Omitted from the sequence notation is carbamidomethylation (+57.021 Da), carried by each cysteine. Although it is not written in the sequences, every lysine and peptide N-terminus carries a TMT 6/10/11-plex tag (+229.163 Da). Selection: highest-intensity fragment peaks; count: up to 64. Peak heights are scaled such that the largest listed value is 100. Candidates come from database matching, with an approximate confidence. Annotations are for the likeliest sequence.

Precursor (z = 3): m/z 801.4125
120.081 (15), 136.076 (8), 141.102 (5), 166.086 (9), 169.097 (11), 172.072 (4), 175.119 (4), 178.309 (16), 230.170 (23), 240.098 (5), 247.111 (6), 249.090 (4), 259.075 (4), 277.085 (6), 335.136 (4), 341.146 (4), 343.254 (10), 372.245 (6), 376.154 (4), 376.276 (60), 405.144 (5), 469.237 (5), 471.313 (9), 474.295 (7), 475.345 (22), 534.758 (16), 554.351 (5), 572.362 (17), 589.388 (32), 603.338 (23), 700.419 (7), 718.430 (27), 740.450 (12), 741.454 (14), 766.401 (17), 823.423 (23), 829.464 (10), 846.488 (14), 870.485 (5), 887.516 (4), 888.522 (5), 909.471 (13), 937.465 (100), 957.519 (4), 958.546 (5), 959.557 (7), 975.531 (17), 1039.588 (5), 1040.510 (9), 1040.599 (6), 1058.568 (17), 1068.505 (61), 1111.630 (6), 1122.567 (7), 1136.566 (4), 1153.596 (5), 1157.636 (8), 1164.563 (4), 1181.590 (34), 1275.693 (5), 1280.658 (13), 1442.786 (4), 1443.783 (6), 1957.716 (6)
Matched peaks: y1 at 376.276, y2 at 475.345, y3 at 589.388, y4 at 718.430, y5 at 846.488, y6 at 975.531, y7 at 1122.567, b1 at 343.254, b2 at 474.295, b3 at 603.338, b4 at 766.401, b5 at 823.423, b6 at 937.465, b7 at 1068.505, b8 at 1181.590, b9 at 1280.658, y3-NH3 at 572.362, y4-H2O at 700.419, y5-NH3 at 829.464, y6-H2O at 957.519, y7-CH4SO at 1058.568, y8-CH4SO at 1157.636, b8-NH3 at 1164.563, a6 at 909.471, a7 at 1040.510, a8 at 1153.596, internal GN at 172.072, internal VM(+15.99) at 247.111, internal M(+15.99)E-CO at 249.090, internal M(+15.99)E-H2O at 259.075, internal M(+15.99)E at 277.085, internal YGN at 335.136, internal VM(+15.99)E at 376.154, internal M(+15.99)EQ at 405.144, Imm-Y at 136.076, intact tag at 230.170
Possible identities:
1. LMEYGNMLVM(+15.99)EQENVK (0.99)
Mods: oxidation on M10 | Formula: C98[13C]8H174N22[15N]2O32S3 | Calculated mass: 2401.2097 Da | Precursor error: +2.5 ppm | Backbone bonds with an ion: 15 of 15 | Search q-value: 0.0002 | Neutral mass: 2401.216 Da

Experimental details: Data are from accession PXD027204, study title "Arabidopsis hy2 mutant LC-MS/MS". Taxon: Arabidopsis thaliana. Recorded for this sample: strain: Col-4; material: seedlings; genotype: wild type; medium: half-strength Murashige and Skoog, 1% sucrose, agar; fraction: 5. Proteins were digested with trypsin. Mass spectrometer: Orbitrap Fusion Lumos. Fragmentation method: HCD.